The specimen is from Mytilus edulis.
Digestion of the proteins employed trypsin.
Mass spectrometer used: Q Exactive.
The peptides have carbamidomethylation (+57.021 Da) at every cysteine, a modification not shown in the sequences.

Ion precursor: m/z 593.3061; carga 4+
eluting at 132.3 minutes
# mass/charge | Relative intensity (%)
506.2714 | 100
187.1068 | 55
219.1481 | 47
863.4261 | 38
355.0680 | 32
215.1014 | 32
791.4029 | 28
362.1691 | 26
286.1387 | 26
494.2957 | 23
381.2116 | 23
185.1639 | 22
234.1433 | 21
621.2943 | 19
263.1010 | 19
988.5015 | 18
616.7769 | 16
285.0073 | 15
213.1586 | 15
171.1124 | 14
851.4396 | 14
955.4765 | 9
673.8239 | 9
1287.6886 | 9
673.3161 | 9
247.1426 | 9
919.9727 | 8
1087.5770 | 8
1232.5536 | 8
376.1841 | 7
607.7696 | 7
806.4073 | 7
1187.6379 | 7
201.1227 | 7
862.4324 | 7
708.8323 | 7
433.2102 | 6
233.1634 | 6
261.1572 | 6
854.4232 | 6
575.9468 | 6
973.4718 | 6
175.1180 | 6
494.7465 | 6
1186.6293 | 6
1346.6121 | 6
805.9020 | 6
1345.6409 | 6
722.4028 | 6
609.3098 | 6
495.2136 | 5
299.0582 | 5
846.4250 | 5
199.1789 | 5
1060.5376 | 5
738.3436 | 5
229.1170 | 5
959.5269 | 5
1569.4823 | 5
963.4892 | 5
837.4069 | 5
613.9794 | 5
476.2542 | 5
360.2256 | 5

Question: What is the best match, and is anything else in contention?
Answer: VFDVALN[Deamidated]GEHTVVHELDIFSK (confidence 0.95)

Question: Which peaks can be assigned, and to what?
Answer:
m/z 234.1433: y2
m/z 381.2116: y3
m/z 494.2957: y4
m/z 609.3098: y5
m/z 722.4028: y6
m/z 851.4396: y7
m/z 988.5015: y8
m/z 494.7465: y8^2+
m/z 1087.5770: y9
m/z 1186.6293: y10
m/z 1287.6886: y11
m/z 805.9020: y14^2+
m/z 863.4261: y15^2+
m/z 575.9468: y15^3+
m/z 919.9727: y16^2+
m/z 955.4765: y17^2+
m/z 247.1426: b2
m/z 362.1691: b3
m/z 854.4232: y15-H2O^2+
m/z 219.1481: a2
m/z 286.1387: int. DVA
m/z 376.1841: int. DIF
m/z 495.2136: int. HELD
m/z 806.4073: y14^2+ isotope
m/z 1187.6379: y10 isotope

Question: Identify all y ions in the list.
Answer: y2, y3, y4, y5, y6, y7, y8, y9, y10, y11, y14, y15, y16 and y17.

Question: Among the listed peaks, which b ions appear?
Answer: b2 and b3.